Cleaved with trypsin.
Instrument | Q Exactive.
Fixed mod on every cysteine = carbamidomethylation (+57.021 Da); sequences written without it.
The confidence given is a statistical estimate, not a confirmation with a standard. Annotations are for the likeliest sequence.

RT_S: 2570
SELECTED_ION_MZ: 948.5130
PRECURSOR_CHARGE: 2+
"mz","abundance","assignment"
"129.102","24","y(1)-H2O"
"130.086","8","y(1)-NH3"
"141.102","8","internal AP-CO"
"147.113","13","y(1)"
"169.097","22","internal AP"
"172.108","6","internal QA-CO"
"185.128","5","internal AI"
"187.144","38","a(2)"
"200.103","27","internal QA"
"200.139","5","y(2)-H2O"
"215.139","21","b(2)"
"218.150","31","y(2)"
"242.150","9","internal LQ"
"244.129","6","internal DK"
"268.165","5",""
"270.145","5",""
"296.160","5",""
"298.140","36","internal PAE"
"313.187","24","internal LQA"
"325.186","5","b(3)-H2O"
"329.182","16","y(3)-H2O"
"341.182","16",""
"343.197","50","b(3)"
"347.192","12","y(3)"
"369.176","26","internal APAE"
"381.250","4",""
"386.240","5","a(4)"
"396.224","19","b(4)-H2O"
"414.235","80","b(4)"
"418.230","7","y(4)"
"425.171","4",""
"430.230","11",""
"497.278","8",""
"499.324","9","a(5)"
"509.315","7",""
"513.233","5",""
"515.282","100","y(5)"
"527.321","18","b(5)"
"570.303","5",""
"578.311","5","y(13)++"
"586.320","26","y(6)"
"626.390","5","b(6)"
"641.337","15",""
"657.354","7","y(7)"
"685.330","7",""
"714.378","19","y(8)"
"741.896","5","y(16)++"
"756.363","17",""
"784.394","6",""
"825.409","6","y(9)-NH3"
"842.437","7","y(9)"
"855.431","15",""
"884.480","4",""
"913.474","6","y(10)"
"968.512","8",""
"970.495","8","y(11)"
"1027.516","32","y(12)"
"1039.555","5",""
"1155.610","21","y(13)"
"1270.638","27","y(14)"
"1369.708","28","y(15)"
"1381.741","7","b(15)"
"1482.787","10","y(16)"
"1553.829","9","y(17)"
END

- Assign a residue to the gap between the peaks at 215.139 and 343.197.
  They sit 128.058 apart, and that matches glutamine (Q) (residue mass 128.059).

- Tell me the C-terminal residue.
  Residue: lysine (K).

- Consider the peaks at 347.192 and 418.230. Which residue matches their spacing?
  The difference is 71.038, which corresponds to alanine (A), residue mass 71.037.

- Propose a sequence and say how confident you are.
  1. TLQAIVDKGGAQGAAPAEAK (prob. 0.99)

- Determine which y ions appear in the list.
  y1, y2, y3, y4, y5, y6, y7, y8, y9, y10, y11, y12, y13, y14, y15, y16 and y17.

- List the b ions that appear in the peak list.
  b2, b3, b4, b5, b6 and b15.

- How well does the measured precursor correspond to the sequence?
  The theoretical m/z is 948.5129, which gives an error of +0.1 ppm.